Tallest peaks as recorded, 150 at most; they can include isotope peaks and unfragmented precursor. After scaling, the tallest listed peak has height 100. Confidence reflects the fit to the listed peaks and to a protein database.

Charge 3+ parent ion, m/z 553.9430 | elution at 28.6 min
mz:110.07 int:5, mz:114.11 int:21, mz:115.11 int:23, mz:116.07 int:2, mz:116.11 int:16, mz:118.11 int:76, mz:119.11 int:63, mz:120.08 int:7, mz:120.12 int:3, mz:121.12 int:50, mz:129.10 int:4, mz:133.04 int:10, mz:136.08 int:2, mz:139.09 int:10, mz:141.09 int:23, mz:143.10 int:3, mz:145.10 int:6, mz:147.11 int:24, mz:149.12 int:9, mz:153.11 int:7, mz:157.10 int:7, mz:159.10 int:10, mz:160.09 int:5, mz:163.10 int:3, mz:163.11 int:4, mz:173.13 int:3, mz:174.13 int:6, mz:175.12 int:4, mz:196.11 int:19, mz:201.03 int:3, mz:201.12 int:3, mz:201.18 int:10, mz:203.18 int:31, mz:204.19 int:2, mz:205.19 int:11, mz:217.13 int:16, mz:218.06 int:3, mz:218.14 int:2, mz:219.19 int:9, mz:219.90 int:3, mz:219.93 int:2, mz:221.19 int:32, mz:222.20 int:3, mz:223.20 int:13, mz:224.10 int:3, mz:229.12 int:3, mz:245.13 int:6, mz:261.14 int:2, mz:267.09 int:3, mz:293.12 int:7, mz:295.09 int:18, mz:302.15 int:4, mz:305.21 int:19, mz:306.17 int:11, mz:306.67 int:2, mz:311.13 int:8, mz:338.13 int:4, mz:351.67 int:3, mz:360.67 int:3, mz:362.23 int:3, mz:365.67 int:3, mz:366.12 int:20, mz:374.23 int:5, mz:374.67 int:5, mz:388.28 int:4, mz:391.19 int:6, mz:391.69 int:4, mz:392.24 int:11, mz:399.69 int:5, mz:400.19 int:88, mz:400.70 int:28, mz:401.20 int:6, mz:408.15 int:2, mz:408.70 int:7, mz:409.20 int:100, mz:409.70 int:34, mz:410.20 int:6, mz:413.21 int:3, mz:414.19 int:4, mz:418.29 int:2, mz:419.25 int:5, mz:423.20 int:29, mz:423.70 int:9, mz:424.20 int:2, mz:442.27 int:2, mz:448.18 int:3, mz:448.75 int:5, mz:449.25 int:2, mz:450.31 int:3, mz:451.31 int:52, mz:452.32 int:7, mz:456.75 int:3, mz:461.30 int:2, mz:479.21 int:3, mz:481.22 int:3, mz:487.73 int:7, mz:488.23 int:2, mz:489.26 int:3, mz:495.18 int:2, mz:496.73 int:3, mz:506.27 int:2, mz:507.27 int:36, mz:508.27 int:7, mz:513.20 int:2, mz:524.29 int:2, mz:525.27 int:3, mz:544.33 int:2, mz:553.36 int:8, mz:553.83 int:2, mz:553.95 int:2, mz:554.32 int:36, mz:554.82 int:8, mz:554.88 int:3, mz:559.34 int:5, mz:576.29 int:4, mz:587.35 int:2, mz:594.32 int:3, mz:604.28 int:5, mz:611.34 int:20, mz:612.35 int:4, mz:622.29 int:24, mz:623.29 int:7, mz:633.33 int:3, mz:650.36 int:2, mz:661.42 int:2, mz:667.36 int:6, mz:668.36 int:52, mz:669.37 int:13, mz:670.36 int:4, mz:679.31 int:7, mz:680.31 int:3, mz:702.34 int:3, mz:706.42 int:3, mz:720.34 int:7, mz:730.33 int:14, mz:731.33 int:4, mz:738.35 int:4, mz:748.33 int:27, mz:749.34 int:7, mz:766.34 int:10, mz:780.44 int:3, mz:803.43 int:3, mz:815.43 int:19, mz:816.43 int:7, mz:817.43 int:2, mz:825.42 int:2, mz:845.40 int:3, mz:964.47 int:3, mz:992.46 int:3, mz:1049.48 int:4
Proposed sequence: (itraq8)-SDN(-nh3)GSPFGC(cam)K(itraq8)
ID confidence: likely
Measured neutral mass: 1658.807 Da
Peak annotations: 114.11: reporter ion, 115.11: reporter ion, 116.11: reporter ion, 118.11: reporter ion, 119.11: reporter ion, 120.12: reporter ion, 121.12: reporter ion, 133.04: imm C(cam), 302.15: int(PFG), 306.17: y2++, 306.67: y2++ isotope, 392.24: b1, 451.31: y1, 452.32: y1 isotope, 456.75: y5++, 489.26: b2-H2O, 507.27: b2, 508.27: b2 isotope, 576.29: a3, 594.32: y2-NH3, 604.28: b3, 611.34: y2, 612.35: y2 isotope, 650.36: y3-H2O, 668.36: y3, 669.37: y3 isotope, 720.34: a5, 730.33: b5-H2O, 731.33: b5-H2O isotope, 748.33: b5, 749.34: b5 isotope, 815.43: y4, 816.43: y4 isotope, 817.43: y4 2nd isotope, 845.40: b6, 992.46: b7, 1049.48: b8

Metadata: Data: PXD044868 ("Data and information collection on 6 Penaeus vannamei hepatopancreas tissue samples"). Sampled organism(s): Penaeus vannamei. Sample details: material: hepatopancreas; treatment: white spot syndrome virus infection; time: 12 h post infection. Proteolytic enzyme: trypsin. Mass spectrometer used: Q Exactive HF.